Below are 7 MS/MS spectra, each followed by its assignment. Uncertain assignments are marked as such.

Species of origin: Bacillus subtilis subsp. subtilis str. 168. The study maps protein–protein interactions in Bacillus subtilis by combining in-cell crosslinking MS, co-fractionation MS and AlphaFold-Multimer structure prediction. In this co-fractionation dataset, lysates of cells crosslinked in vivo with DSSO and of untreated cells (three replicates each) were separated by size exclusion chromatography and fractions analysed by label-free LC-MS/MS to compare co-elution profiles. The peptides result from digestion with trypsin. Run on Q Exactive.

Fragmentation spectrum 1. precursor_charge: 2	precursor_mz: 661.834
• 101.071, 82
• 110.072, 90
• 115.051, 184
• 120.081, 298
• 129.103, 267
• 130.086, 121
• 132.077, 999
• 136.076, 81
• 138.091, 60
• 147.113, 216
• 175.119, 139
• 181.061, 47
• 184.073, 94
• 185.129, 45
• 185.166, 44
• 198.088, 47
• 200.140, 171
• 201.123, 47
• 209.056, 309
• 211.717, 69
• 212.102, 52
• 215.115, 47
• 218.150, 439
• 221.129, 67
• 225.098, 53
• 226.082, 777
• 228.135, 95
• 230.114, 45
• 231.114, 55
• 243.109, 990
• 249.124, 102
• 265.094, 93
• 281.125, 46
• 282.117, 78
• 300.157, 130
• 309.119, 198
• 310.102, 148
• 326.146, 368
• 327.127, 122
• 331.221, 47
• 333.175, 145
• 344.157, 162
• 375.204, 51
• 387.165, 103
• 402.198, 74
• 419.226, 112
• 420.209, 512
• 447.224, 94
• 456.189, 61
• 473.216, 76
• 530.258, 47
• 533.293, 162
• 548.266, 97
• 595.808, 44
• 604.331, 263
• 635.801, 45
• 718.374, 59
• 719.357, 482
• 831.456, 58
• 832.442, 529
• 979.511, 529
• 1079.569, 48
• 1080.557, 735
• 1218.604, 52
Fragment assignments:
147.113 y1 +K
218.150 y2 +A
333.175 y3 +N[Deamidated]
420.209 y4 +S
533.293 y5 +I
604.331 y6 +A
719.357 y7 +D
832.442 y8 +L
979.511 y9 +F
1080.557 y10 +T
243.109 b2 +NQ
344.157 b3 +T
129.103 y1-H2O
130.086 y1-NH3
200.140 y2-H2O
201.123 y2-NH3
402.198 y4-H2O
595.808 y11-H2O 2+
225.098 b2-H2O
226.082 b2-NH3
326.146 b3-H2O
327.127 b3-NH3
473.216 b4-H2O
215.115 a2
185.129 int. AI
212.102 int. QT-H2O
221.129 int. TF-CO
230.114 int. QT
231.114 int. TF-H2O
249.124 int. TF
300.157 int. LDA
447.224 int. FLDA
101.071 imm. Q
120.081 imm. F
Shortlist:
1) NQTFLDAISN[Deamidated]AK, probability 99%
PTMs: deamidation on N10; Share of listed intensity explained: 70%; Bond coverage: 10 of 11; Precursor neutral mass: 1321.653 Da

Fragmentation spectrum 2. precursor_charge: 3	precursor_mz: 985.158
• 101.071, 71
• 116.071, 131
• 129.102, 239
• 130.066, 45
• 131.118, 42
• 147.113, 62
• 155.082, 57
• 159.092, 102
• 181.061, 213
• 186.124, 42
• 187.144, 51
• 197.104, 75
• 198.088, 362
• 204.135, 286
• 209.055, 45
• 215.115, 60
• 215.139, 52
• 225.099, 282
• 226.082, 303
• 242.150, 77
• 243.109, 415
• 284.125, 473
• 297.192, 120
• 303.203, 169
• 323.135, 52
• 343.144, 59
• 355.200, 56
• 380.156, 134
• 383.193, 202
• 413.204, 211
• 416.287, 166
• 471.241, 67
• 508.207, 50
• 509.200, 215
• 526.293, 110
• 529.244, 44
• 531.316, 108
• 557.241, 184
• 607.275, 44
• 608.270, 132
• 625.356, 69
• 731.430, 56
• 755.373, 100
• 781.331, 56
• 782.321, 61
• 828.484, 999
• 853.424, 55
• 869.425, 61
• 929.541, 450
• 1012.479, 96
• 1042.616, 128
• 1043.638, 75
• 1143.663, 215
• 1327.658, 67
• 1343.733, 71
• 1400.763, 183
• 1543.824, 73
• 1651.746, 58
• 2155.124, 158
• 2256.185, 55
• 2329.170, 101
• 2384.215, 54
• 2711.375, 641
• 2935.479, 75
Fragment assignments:
147.113 y1 +K
204.135 y2 +G
303.203 y3 +V
416.287 y4 +L
531.316 y5 +D
731.430 y7 +SL
828.484 y8 +P
1042.616 y10 +LT
1143.663 y11 +T
1343.733 y13 +GE[+14.0157]
1400.763 y14 +G
1543.824 y15 +E[+14.0157]
2155.124 y20
2329.170 y21 +C[+71.0371]
2711.375 y25
243.109 b2 +QN
129.102 y1-H2O
186.124 y2-H2O
225.099 b2-H2O
226.082 b2-NH3
323.135 b3-NH3
380.156 b4-NH3
509.200 b5-NH3
608.270 b6-NH3
781.331 b7-H2O
782.321 b7-NH3
101.071 a1
215.115 a2
155.082 int. PG
187.144 int. TL-CO
215.139 int. TL
284.125 int. PGE
297.192 int. PAK
343.144 int. C[+71.0371]PA
383.193 int. PGEV
413.204 int. PSLD
471.241 int. C[+71.0371]PAK
557.241 int. PGEVC[+71.0371]
625.356 int. PSLDLV
755.373 int. PAKWEE[+14.0157]
159.092 imm. W
Shortlist:
1) QNPGEVC[+71.0371]PAKWEE[+14.0157]GGE[+14.0157]TLTPSLDLVGK, probability 35%
Precursor neutral mass: 2952.452 Da

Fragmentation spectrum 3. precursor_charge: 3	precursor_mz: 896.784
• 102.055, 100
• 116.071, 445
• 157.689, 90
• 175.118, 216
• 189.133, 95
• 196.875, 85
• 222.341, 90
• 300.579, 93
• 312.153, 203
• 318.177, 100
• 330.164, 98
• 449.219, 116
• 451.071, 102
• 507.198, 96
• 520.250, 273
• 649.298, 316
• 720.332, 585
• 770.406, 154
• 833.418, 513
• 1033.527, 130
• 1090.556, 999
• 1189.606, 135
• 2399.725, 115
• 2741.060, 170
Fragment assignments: nothing assigned
Shortlist: unknown
Precursor neutral mass: 2687.330 Da

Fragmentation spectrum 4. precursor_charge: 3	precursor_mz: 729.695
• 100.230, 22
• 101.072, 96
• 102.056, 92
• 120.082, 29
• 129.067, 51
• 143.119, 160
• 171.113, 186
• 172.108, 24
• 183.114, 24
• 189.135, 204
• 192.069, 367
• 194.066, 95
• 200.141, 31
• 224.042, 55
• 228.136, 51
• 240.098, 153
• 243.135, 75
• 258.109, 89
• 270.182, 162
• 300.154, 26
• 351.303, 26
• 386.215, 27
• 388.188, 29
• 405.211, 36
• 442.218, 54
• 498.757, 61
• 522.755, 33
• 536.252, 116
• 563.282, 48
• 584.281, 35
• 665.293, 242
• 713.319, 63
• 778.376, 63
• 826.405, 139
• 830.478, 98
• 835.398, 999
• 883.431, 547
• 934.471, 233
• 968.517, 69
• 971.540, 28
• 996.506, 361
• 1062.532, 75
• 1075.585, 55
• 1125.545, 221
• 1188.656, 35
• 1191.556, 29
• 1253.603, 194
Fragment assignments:
189.135 y1 +R[Methyl]
405.211 y3 +TD
536.252 y4 +M
665.293 y5 +E
778.376 y6 +I
835.398 y7 +G
934.471 y8 +V
1062.532 y9 +Q
1191.556 y10 +E
584.281 b5
713.319 b6 +E
826.405 b7 +L
883.431 b8 +G
442.218 b8 2+
996.506 b9 +L
498.757 b9 2+
1125.545 b10 +E
563.282 b10 2+
1253.603 b11 +Q
172.108 y1-NH3
388.188 y3-NH3
522.755 y9-H2O 2+
968.517 a9
143.119 int. LG-CO
171.113 int. LG
200.141 int. QV-CO
228.136 int. QV
240.098 int. EQ-H2O
243.135 int. EL
258.109 int. EQ
270.182 int. VGI
300.154 int. ELG
101.072 imm. Q
102.056 imm. E
Shortlist:
1) RPNTDELGLEQVGIEMTDR[Methyl], probability 85%
PTMs: methylation on R19; Share of listed intensity explained: 85%; Bond coverage: 13 of 18; Precursor neutral mass: 2186.063 Da

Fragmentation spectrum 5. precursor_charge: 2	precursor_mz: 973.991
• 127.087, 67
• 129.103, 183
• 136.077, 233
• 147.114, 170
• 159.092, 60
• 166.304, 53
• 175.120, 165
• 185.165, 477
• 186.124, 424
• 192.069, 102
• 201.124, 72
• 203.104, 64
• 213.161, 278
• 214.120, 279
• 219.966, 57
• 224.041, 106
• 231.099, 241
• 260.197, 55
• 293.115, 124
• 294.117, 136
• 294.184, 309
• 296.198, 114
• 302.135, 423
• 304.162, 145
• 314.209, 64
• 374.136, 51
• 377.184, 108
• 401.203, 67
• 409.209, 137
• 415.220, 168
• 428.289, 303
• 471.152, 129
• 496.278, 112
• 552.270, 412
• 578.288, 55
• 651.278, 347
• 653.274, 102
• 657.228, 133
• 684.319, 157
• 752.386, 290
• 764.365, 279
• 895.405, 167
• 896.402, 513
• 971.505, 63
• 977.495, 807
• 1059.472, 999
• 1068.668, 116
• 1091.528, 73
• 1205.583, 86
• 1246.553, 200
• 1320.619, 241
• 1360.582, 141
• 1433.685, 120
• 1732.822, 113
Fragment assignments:
147.114 y1 +K
294.184 y2 +F
409.209 y3 +D
552.270 y4 +E[Methyl]
752.386 y6 +SI
977.495 y8 +PQ
1091.528 y9 +N
1205.583 y10 +N
1320.619 y11 +D
1433.685 y12 +L
213.161 b2 +LV
314.209 b3 +T
129.103 y1-H2O
296.198 b3-H2O
496.278 b5-H2O
185.165 a2
302.135 int. TEA
401.203 int. VTEA
415.220 int. TEAL
684.319 int. PQSIE[Methyl]D
Shortlist:
1) LVTEALDNNPQSIE[Methyl]DFK, probability 90%
PTMs: methylation on E14; Share of listed intensity explained: 43%; Bond coverage: 12 of 16; Precursor neutral mass: 1945.967 Da

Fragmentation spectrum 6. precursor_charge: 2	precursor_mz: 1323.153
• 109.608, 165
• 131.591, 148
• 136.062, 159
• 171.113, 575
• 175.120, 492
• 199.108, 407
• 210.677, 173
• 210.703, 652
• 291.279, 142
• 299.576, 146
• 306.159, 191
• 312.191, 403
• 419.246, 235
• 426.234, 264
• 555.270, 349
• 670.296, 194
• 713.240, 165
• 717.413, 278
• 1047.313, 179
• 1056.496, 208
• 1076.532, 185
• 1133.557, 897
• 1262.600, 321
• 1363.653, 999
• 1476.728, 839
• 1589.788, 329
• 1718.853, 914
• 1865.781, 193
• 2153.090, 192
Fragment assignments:
175.120 y1 +R
306.159 y2 +M
419.246 y3 +I
717.413 y6 +GLQ
1076.532 y9 +SE[Methyl]E
1133.557 y10 +G
1262.600 y11 +E
1363.653 y12 +T
1476.728 y13 +I
1718.853 y15 +EI
199.108 b2 +TP
312.191 b3 +I
426.234 b4 +N
555.270 b5 +E
670.296 b6 +D
1056.496 b10
171.113 a2
Shortlist:
1) TPINEDGTVEIITEGSE[Methyl]EGLQIMR, probability 45%
2) TPINEDGTVEIITEGSEE[Methyl]GLQIMR, probability 45%
Precursor neutral mass: 2644.291 Da

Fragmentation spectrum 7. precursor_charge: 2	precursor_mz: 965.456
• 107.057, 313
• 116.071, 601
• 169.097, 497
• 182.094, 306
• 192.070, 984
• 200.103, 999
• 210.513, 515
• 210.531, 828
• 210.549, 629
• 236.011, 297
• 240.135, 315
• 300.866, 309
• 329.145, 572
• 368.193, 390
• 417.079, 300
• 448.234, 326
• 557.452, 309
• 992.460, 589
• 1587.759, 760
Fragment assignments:
448.234 y4
992.460 y9
200.103 b2 +QA
329.145 b3 +E
182.094 b2-H2O
240.135 int. PAA
368.193 int. PAAQ
Shortlist:
1) QAEPAAQE[Methyl]VSEEAQSE[Methyl]AK, probability 20%
2) QAE[Methyl]PAAQEVSEEAQSE[Methyl]AK, probability 10%
Precursor neutral mass: 1928.897 Da